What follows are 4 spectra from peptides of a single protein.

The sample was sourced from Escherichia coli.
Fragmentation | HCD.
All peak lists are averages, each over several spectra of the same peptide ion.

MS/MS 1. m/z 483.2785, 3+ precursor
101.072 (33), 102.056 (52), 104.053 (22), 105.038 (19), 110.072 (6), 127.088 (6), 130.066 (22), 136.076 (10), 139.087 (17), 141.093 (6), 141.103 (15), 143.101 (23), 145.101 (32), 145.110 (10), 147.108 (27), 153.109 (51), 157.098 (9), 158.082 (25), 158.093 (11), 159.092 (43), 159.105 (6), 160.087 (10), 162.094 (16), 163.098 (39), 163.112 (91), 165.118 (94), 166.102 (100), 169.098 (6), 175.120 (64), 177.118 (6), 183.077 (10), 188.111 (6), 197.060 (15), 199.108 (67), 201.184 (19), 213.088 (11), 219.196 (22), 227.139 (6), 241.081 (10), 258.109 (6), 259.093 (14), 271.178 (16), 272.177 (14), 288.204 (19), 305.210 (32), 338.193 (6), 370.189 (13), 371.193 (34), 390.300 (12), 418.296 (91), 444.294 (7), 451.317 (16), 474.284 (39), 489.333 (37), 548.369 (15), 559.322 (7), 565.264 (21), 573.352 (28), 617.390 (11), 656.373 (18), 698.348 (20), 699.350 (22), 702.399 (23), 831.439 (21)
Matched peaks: [(175.120, "y_1+"), (288.204, "y_2+"), (474.284, "y_3+"), (573.352, "y_4+"), (702.399, "y_5+"), (831.439, "y_6+"), (418.296, "b_1+"), (489.333, "b_2+"), (617.390, "b_3+"), (158.093, "y_1-NH3+"), (271.178, "y_2-NH3+"), (390.300, "a_1+"), (101.072, "Q immonium"), (102.056, "E immonium"), (159.092, "W immonium"), (305.210, "cleaved tag")]
What it could be:
  [iTRAQ8plex]-LAQEEVWIR 0.99

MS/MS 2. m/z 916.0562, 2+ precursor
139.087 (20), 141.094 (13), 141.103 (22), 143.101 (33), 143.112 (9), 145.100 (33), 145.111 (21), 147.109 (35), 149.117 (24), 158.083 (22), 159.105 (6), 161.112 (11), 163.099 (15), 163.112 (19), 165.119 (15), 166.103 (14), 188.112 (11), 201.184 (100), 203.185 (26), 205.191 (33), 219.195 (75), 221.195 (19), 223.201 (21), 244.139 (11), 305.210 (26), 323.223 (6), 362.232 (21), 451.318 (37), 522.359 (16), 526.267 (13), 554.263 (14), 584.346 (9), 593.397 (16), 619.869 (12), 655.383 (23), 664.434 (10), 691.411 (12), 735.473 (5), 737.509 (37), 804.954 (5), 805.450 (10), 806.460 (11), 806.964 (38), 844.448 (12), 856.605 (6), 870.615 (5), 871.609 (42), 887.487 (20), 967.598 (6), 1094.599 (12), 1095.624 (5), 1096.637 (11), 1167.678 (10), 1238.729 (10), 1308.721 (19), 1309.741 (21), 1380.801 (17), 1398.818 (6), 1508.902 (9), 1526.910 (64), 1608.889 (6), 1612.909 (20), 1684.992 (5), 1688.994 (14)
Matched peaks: [(451.318, "y_1+"), (522.359, "y_2+"), (593.397, "y_3+"), (664.434, "y_4+"), (735.473, "y_5+"), (1094.599, "y_8+"), (737.509, "b_1+"), (967.598, "b_3+"), (1096.637, "b_4+"), (1167.678, "b_5+"), (584.346, "b_5++"), (1238.729, "b_6+"), (619.869, "b_6++"), (1309.741, "b_7+"), (655.383, "b_7++"), (1380.801, "b_8+"), (305.210, "cleaved tag")]
What it could be:
  [iTRAQ8plex]-K[iTRAQ8plex]TEEAAAAK[iTRAQ8plex] 0.99

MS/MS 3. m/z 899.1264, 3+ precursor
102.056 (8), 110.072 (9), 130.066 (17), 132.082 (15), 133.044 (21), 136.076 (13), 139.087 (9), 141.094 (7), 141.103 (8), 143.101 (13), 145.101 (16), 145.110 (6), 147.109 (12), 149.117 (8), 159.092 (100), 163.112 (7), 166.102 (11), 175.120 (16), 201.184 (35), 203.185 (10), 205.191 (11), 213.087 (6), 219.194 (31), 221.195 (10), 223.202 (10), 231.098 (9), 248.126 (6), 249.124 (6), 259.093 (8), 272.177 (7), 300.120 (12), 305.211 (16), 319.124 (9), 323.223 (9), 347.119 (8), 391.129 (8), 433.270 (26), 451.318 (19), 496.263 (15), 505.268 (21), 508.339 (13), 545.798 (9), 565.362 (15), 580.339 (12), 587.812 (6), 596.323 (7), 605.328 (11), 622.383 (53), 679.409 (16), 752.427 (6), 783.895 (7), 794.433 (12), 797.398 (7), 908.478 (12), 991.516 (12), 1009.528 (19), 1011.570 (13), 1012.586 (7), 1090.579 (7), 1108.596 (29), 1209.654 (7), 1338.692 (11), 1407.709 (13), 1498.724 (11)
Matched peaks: [(451.318, "y_1+"), (508.339, "y_2+"), (565.362, "y_3+"), (622.383, "y_4+"), (1011.570, "y_7+"), (433.270, "b_1+"), (580.339, "b_2+"), (679.409, "b_3+"), (794.433, "b_4+"), (908.478, "b_5+"), (1009.528, "b_6+"), (1108.596, "b_7+"), (1209.654, "b_8+"), (1338.692, "b_9+"), (1498.724, "b_10+"), (991.516, "b_6-H2O+"), (1090.579, "b_7-H2O+"), (213.087, "int(TE-H2O)"), (231.098, "int(TE)"), (319.124, "int(C[Carbamidomethyl]W-CO)"), (347.119, "int(C[Carbamidomethyl]W)"), (391.129, "int(TEC[Carbamidomethyl])"), (102.056, "E immonium"), (133.044, "C(cam) immonium"), (159.092, "W immonium"), (305.211, "cleaved tag"), (1012.586, "y_7+ iso1")]
What it could be:
  [iTRAQ8plex]-QFVDNTVTEC[Carbamidomethyl]WIFEGGGK[iTRAQ8plex] 0.99

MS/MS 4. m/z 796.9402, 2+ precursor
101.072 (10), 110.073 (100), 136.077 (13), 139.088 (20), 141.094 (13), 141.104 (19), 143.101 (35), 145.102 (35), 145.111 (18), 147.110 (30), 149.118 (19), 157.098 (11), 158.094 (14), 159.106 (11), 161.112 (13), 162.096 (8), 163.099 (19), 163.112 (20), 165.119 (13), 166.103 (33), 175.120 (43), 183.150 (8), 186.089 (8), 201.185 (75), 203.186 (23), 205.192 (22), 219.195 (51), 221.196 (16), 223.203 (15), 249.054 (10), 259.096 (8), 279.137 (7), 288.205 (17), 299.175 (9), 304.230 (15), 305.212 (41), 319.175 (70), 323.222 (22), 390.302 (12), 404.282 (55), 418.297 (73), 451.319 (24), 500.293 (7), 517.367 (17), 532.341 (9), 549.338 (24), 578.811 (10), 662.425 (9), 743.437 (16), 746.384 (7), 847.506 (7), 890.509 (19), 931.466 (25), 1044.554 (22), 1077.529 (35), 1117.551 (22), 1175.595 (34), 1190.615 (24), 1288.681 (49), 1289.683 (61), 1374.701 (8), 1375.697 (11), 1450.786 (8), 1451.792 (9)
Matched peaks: [(175.120, "y_1+"), (319.175, "y_3+"), (746.384, "y_7+"), (931.466, "y_9+"), (1044.554, "y_10+"), (1175.595, "y_11+"), (418.297, "b_1+"), (549.338, "b_2+"), (662.425, "b_3+"), (847.506, "b_5+"), (158.094, "y_1-NH3+"), (390.302, "a_1+"), (299.175, "int(LGQ)"), (101.072, "Q immonium"), (305.212, "cleaved tag")]
What it could be:
  [iTRAQ8plex]-LMLGQLQADSGR 0.99

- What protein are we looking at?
  ATP-binding protein Uup (uup, P43672).

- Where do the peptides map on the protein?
  LAQEEVWIR (263-271), LMLGQLQADSGR (364-375), QFVDNTVTECWIFEGGGK (498-515), KTEEAAAAK (543-551).

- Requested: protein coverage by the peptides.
  Residue count: 48 covered of 635 total (8%).